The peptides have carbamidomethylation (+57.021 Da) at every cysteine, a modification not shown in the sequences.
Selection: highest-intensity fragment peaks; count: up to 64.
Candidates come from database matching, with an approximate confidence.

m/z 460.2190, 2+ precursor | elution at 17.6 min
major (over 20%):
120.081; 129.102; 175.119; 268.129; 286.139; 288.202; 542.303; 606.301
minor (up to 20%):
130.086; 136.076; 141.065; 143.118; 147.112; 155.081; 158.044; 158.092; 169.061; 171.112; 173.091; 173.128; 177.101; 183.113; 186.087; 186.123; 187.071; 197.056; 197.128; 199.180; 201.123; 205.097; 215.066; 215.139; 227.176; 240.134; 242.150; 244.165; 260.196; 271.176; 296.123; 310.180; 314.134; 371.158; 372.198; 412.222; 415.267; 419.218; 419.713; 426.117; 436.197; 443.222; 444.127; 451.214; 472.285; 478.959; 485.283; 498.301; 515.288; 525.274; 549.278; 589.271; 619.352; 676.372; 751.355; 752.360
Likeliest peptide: (+27.99)-EGVGLNM(+15.99)R
Confidence: probable
Mods: formylation on the N-terminus and oxidation on M7 | Formula: C36H62N12O14S | Monoisotopic mass: 918.4229 Da | Share of listed intensity explained: 43% | Backbone bonds with an ion: 6 of 7 | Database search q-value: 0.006 | Residues whose order the peaks leave open: N6-M7
Peaks accounted for: {"y5-CH4SO": 542.303, "y5": 606.301, "a3": 286.139, "y1": 175.119, "y3": 436.197, "b3": 314.134, "y3-CH4SO": 372.198, "y4-CH4SO": 485.283, "y4": 549.278, "b2": 215.066, "b4": 371.158, "b2-H2O": 197.056, "y1-NH3": 158.092, "b1": 158.044, "b3-H2O": 296.123, "p-H2O^2": 451.214, "a2": 187.071, "y5-NH3": 589.271}

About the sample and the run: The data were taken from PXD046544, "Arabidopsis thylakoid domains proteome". Sample from Arabidopsis thaliana. The proteins had been digested by trypsin. Which instrument and fragmentation? Q Exactive and HCD.